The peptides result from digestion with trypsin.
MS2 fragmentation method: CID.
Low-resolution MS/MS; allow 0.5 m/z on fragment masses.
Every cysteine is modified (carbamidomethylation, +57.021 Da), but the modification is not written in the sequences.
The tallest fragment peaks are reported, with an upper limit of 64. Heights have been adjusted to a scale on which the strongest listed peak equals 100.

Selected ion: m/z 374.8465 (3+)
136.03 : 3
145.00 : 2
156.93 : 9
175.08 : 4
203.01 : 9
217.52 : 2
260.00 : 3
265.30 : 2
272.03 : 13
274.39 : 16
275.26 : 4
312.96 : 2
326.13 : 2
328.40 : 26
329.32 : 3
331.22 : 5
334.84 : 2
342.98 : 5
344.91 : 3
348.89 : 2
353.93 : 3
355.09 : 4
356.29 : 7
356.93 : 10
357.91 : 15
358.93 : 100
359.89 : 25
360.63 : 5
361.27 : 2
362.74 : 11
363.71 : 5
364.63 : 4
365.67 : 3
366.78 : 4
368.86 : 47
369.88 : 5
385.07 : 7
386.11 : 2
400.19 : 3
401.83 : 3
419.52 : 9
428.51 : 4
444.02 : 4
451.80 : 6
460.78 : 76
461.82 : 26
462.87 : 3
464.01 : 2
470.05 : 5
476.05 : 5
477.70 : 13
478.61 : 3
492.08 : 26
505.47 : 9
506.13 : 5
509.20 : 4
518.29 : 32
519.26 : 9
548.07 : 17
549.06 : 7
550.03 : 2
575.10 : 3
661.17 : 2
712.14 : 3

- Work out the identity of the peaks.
  385.07 [y(3)], 548.07 [y(4)], 274.39 [y(4)++], 661.17 [y(5)], 460.78 [y(7)++], 518.29 [y(8)++], 203.01 [b(2)], 362.74 [b(3)], 575.10 [b(5)], 368.86 [precursor-H2O+++], 136.03 [imm(Y)], 386.11 [y(3) isotope], 549.06 [y(4) isotope]

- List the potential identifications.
  1. SDCVIYTHK, 99%

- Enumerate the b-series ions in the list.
  b2, b3 and b5.

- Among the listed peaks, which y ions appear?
  y3, y4, y5, y7 and y8.